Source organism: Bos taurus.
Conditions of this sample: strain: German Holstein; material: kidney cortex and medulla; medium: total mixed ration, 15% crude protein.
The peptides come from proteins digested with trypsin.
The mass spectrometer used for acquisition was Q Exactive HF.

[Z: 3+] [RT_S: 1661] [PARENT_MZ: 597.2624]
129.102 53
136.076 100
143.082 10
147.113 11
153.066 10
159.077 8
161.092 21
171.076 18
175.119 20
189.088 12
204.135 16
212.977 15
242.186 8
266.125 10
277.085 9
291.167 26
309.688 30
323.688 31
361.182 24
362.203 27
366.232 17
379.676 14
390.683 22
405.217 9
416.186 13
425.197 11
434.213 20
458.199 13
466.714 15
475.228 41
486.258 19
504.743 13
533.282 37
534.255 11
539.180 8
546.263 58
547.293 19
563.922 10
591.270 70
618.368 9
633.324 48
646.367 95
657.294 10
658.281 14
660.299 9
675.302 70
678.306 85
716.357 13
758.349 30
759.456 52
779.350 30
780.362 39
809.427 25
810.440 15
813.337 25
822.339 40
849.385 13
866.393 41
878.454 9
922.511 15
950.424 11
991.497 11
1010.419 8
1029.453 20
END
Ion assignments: 175.119 (y1), 361.182 (y3), 475.228 (y4), 546.263 (y5), 675.302 (y6), 822.339 (y7), 1010.419 (y9), 242.186 (b2), 486.258 (b4), 633.324 (b5), 780.362 (b6), 390.683 (b6++), 658.281 (b11++), 458.199 (y4-NH3), 657.294 (y6-H2O), 716.357 (b6-CH4SO), 849.385 (b7-H2O), 425.197 (b7-H2O++), 950.424 (b8-H2O), 539.180 (EDFM[Oxidation] internal)
Interpretation: KLEDFM[Oxidation]STM[Oxidation]EANGER (confidence 0.99)
Molecular formula: C72H116N20O29S2
Error: -0.3 ppm
Cleavages seen: 10 of 14
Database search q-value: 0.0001
Protein match: Spectrin beta chain (SPTBN2, A0AAA9TLS4)
Residues: 1241-1255
Organism: Bos taurus
Observed mass: 1788.765 Da
Order not shown by the fragments: K1-L2, E3-D4, S7-T8, G13-E14
Looks chimeric with: IPAHQVLYSTSGGDASGK (3+, m/z 596.64): 147.113 (y1), 204.135 (y2), 291.167 (y3), 362.203 (y4), 534.255 (y6), 591.270 (y7), 646.367 (b6), 678.306 (y8), 759.456 (b7), 779.350 (y9), 922.511 (b8), 1029.453 (y11)